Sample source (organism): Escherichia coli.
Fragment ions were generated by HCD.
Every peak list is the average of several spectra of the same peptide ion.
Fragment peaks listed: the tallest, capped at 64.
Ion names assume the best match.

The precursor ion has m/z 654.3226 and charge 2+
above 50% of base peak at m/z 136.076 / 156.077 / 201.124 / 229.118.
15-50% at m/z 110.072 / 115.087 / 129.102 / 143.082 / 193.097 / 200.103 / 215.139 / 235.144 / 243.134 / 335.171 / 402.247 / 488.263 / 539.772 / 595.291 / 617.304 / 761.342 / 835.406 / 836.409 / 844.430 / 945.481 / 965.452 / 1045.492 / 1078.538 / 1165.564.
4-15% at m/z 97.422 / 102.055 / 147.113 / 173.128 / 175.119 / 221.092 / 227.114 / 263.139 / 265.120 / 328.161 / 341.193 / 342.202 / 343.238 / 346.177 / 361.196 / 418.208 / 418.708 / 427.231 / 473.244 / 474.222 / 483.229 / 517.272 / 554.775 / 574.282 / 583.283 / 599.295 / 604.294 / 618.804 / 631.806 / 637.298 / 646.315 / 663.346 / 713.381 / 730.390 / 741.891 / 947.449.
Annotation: [(102.055, "imm(E)"), (110.072, "imm(H)"), (115.087, "a2"), (129.102, "y1-H2O"), (136.076, "imm(Y)"), (143.082, "b2"), (147.113, "y1"), (200.103, "b3"), (341.193, "y2"), (473.244, "y7(2+)"), (488.263, "y3"), (554.775, "y8(2+)"), (574.282, "y9-H2O(2+)"), (583.283, "y9(2+)"), (599.295, "y4-H2O"), (617.304, "y4"), (618.804, "y10(2+)"), (730.390, "y5"), (844.430, "y6"), (945.481, "y7"), (1165.564, "y9")]
Leading candidate: AAGYTNIEFH(cam)K (99%)
PTMs: carbamidomethylation on H10 | Calculated mass: 1306.6306 Da | Protein's organism: Escherichia coli | Stretches of unproven order: none